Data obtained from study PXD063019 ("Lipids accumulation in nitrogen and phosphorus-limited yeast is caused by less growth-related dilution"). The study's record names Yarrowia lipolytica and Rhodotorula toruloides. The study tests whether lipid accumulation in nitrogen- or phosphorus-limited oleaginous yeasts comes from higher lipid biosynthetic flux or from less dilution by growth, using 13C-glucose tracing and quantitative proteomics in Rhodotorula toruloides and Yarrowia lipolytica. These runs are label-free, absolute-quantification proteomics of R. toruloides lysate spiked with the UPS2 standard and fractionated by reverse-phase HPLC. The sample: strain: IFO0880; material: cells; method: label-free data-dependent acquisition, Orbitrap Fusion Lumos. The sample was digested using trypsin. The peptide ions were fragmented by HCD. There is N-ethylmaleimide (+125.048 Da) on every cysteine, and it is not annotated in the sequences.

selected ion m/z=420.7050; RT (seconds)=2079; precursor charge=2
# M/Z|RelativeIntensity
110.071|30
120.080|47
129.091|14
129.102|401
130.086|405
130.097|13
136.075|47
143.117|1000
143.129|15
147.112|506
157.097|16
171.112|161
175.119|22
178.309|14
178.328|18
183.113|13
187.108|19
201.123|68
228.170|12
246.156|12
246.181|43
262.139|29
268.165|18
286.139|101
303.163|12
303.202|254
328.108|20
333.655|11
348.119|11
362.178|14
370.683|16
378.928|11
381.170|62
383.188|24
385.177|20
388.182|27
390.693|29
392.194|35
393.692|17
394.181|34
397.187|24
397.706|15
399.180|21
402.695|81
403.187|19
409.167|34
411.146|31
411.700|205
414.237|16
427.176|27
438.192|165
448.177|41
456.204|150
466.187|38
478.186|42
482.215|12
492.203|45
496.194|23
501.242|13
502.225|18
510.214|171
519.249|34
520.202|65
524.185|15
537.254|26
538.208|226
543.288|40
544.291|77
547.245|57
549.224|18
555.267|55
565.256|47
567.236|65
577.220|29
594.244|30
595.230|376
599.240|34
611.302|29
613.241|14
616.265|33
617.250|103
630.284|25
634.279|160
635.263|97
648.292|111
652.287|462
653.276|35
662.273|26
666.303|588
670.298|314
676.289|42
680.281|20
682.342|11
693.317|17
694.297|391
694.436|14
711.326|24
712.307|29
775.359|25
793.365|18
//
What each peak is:
129.102  y1-H2O
130.086  y1-NH3
143.117  a2
147.112  y1
157.097  int(GV)
171.112  b2
228.170  y2-H2O
246.181  y2
286.139  b3
303.202  y3
383.188  y7-H2O²⁺
392.194  y7²⁺
409.167  int(VE[Cation:Al]GV)
411.700  p-H2O²⁺
438.192  y4-H2O
456.204  y4
510.214  a5
520.202  b5-H2O
538.208  b5
555.267  y5
567.236  a6
577.220  b6-H2O
595.230  b6
652.287  y6-H2O
653.276  y6-NH3
666.303  a7
670.298  y6
676.289  b7-H2O
694.297  b7
Likeliest peptide: GIDVEGVK and an aluminium ion in place of three protons (+23.958 Da), position not fixed by the fragments
Confidence: fairly confident